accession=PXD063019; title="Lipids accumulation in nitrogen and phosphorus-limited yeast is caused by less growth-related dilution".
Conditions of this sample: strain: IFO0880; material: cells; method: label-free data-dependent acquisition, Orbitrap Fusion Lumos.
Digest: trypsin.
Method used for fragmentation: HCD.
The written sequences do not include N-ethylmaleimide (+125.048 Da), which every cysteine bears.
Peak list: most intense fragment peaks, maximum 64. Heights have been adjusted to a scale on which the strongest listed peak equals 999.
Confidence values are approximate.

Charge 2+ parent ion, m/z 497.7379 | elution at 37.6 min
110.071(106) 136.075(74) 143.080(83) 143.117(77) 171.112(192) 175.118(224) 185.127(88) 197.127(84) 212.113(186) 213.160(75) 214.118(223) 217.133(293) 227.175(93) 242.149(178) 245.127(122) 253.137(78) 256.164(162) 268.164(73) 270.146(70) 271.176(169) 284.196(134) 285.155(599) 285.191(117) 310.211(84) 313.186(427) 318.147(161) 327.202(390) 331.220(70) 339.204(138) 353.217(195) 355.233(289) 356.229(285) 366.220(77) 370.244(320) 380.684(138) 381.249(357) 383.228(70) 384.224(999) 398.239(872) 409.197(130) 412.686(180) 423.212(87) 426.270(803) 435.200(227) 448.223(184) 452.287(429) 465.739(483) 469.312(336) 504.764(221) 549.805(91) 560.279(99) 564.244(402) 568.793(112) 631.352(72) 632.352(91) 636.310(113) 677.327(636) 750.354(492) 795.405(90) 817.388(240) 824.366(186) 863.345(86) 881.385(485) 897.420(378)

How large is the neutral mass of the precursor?
993.461 Da. Working: subtract the proton mass 1.00728 from the m/z, then multiply by 2.

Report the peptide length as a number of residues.
8 residues long.

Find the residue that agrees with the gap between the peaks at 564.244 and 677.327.
The step is 113.083; leucine or isoleucine (L/I) has residue mass 113.084 and matches it.

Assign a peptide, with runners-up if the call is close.
LGM(+15.99)LEMER 99%

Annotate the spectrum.
143.12 (a2); 171.11 (b2); 175.12 (y1); 318.15 (b3); 380.68 (y6-64^2); 412.69 (y6^2); 435.20 (y3); 465.74 (prec-64^2); 560.28 (b5); 564.24 (y4); 677.33 (y5); 817.39 (y7-64); 824.37 (y6); 881.39 (y7)

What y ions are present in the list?
y1, y3, y4, y5, y6 and y7.

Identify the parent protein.
serine--tRNA ligase (RHTO0S_05e07316g, A0A061B197, Rhodotorula toruloides), residues 176 to 183; the same sequence is also encoded elsewhere (other genes: 2).

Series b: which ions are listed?
b2, b3 and b5.